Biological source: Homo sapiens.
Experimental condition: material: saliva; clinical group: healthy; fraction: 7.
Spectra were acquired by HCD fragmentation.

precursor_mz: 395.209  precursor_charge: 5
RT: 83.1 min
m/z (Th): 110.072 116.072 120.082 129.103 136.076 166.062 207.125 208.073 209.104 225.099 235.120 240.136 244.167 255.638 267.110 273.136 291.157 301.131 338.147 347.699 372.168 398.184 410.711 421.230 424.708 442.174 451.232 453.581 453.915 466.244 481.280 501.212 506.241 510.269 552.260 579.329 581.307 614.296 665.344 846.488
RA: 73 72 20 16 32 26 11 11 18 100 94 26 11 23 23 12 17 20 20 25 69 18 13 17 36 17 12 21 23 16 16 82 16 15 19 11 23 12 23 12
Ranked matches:
  SHFELPHYPGLLAHQ(deam)KP	0.99
Modifications: deamidation on Q15; Calculated monoisotopic mass: 1971.0003 Da; Bond coverage: 12 of 16; From protein: Mucin-7 (MUC7, Q8TAX7); Position in protein: 41-57; Protein's organism: Homo sapiens; Measured neutral mass: 1971.009 Da
Fragment annotation: {"y1": 116.072, "y2": 244.167, "y4": 510.269, "y4++": 255.638, "y5": 581.307, "y5++": 291.157, "y6++": 347.699, "y9++": 481.280, "y11+++": 421.230, "y12+++": 453.581, "b2": 225.099, "b3": 372.168, "b4": 501.212, "b5": 614.296, "b7++": 424.708, "b8++": 506.241, "int. PH-CO": 207.125, "int. AH": 209.104, "int. PH": 235.120, "int. HQ(deam)": 267.110, "int. HY-CO": 273.136, "int. HY": 301.131, "int. AHQ(deam)": 338.147, "int. PHY": 398.184, "int. LAHQ(deam)": 451.232, "int. AHQ(deam)K": 466.244, "int. PHYPG": 552.260, "int. PHYPGL": 665.344, "immonium H": 110.072, "immonium F": 120.082, "immonium Y": 136.076, "y12+++ isotope": 453.915}